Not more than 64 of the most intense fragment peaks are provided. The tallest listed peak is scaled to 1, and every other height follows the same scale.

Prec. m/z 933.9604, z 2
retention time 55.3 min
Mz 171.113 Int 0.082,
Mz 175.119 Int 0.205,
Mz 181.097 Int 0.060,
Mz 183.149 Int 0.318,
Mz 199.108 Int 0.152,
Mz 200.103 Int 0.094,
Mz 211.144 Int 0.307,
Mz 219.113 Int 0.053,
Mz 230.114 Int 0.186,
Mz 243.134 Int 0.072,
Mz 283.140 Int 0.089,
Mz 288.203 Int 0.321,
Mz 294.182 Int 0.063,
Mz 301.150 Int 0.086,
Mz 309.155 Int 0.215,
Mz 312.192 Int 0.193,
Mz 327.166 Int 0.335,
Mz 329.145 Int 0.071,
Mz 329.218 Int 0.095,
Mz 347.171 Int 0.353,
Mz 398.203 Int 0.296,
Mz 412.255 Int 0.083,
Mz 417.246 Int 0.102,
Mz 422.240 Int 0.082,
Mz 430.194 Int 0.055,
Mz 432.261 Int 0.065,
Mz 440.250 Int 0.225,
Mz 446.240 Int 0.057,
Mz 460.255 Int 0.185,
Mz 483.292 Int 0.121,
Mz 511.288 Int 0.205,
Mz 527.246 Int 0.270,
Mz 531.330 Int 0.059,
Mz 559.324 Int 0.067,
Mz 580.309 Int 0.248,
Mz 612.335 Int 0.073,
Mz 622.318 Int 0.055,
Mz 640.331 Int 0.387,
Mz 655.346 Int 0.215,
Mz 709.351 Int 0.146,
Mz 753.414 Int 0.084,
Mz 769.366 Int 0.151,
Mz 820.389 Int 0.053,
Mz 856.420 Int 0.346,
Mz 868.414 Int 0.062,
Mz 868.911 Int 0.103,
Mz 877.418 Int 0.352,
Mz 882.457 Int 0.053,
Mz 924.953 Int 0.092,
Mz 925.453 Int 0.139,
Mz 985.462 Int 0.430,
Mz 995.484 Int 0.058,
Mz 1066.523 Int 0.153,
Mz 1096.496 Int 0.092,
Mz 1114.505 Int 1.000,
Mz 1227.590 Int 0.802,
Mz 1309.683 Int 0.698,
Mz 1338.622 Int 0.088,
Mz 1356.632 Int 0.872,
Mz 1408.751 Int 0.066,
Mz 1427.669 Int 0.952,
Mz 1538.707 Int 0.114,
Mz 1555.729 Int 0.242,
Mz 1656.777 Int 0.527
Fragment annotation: y1 +R 175.119, y2 +I 288.203, y3 +E 417.246, y4 +Y 580.309, y5 +E 709.351, y6 +F 856.420, y7 +E 985.462, y8 +E 1114.505, y9 +I 1227.590, y10 +E 1356.632, y11 +A 1427.669, y12 +Q 1555.729, y13 +T 1656.777, y14(2+) +P 877.418, b2 +LP 211.144, b3 +T 312.192, b4 +Q 440.250, b5 +A 511.288, b6 +E 640.331, b7 +I 753.414, b8 +E 882.457, y8-H2O 1096.496, y10-H2O 1338.622, y12-NH3 1538.707, y12-H2O(2+) 769.366, y14-H2O(2+) 868.414, y14-NH3(2+) 868.911, b3-H2O 294.182, b4-H2O 422.240, b6-H2O 622.318, a2 183.149, a4 412.255, a5 483.292, a6 612.335, precursor-H2O(2+) 924.953, precursor-NH3(2+) 925.453, int(PT-CO) 171.113, int(PT-H2O) 181.097, int(PT) 199.108, int(QA) 200.103, int(TQ) 230.114, int(EI) 243.134, int(TQA-H2O) 283.140, int(TQA) 301.150, int(PTQ-H2O) 309.155, int(PTQ) 327.166, int(QAE) 329.145, int(PTQA) 398.203, int(TQAE) 430.194, int(PTQAE) 527.246
Potential peptides:
1. LPTQAEIEEFEYEIR | firm, 99%
Mods: none
Molecular formula: C84H127N19O29
Mass error: +0.8 ppm
Matched intensity: 84%
Backbone bonds with an ion: 14 of 14
Protein: Citrate synthase (gltA, Q59977)
Position in protein: 63-77
Residues the ladder does not order: none

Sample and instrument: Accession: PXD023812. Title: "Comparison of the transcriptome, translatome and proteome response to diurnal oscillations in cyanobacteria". Species sampled: Synechocystis sp. PCC 6803 substr. GT-I. Experimental condition: strain: PCC 6803 substrain GT-I; material: cells; medium: BG-11; setting: turbidostat photobioreactor, artificial day-night light regime, 7% CO2. The proteins were cleaved with trypsin. Fragmentation was carried out by HCD, with Q Exactive HF as the instrument.